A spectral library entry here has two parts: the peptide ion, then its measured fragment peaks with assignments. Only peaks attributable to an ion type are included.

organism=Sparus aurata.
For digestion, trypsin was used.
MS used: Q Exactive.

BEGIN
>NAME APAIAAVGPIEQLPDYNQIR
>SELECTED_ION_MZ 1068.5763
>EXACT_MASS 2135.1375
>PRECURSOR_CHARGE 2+
m/z (Th) | Rel. Int. | Annotation
169.097 | 305 | b2+
175.118 | 102 | y1+
185.127 | 73 | internal AI
240.133 | 269 | b3+
268.165 | 65 | internal GPI
282.180 | 226 | internal PAI
325.222 | 226 | a4+
353.217 | 240 | b4+
396.259 | 130 | a5+
424.253 | 386 | b5+
467.295 | 115 | a6+
468.246 | 57 | internal PIEQ
495.291 | 349 | b6+
523.321 | 149 | internal PAIAAV
594.359 | 172 | b7+
651.382 | 103 | b8+
693.366 | 192 | y5+
888.426 | 95 | y7-NH3+
905.443 | 428 | y7+
1018.529 | 114 | y8+
1146.579 | 113 | y9+
1275.637 | 74 | y10+
1485.762 | 624 | y12+
1542.781 | 1000 | y13+
1641.855 | 359 | y14+
1712.894 | 259 | y15+
1783.918 | 178 | y16+
END
Confidence: firm

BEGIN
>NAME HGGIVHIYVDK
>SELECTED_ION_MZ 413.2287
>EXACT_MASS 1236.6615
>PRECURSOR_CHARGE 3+
m/z (Th) | Rel. Int. | Annotation
86.096 | 1000 | imm L/I
88.039 | 51 | imm D
110.071 | 607 | imm H
129.102 | 182 | y1-H2O+
130.086 | 115 | y1-NH3+
136.075 | 222 | imm Y
147.112 | 159 | y1+
195.087 | 24 | b2+
228.133 | 23 | internal GGI
252.107 | 62 | b3+
262.138 | 46 | y2+
301.162 | 85 | b6++
347.180 | 38 | b4-H2O+
357.703 | 36 | b7++
365.191 | 103 | b4+
464.258 | 63 | b5+
524.268 | 42 | y4+
601.317 | 24 | b6+
END
Confidence: firm

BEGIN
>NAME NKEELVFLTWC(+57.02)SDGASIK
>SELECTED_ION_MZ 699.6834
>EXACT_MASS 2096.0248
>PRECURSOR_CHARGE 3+
m/z (Th) | Rel. Int. | Annotation
147.112 | 451 | y1+
159.091 | 903 | imm W
185.164 | 149 | internal LV-CO
187.143 | 245 | internal LT-CO
197.127 | 233 | internal LT-H2O
201.122 | 216 | y4-NH3++
213.158 | 101 | internal LV
215.138 | 191 | internal LT
216.097 | 87 | internal GAS
219.147 | 102 | internal VF-CO
226.117 | 120 | b2-NH3+
233.163 | 127 | internal FL-CO
243.143 | 94 | b2+
247.143 | 67 | internal VF
259.091 | 76 | internal EE
260.138 | 163 | internal TW-CO
260.195 | 193 | y2+
261.157 | 107 | internal FL
270.122 | 69 | internal TW-H2O
288.132 | 120 | internal TW
344.195 | 94 | a3+
347.226 | 175 | y3+
362.205 | 76 | internal FLT
419.191 | 65 | y8++
471.243 | 70 | internal EELV
475.285 | 363 | y5+
503.716 | 89 | y9-NH3++
512.229 | 66 | y9++
590.311 | 172 | y6+
614.310 | 180 | b5+
677.341 | 686 | y7+
695.365 | 73 | b6-H2O+
713.377 | 661 | b6+
837.372 | 1000 | y8+
860.446 | 529 | b7+
973.527 | 123 | b8+
1023.448 | 632 | y9+
1056.565 | 103 | b9-H2O+
1074.579 | 135 | b9+
1124.496 | 432 | y10+
1237.578 | 78 | y11+
END
Confidence: firm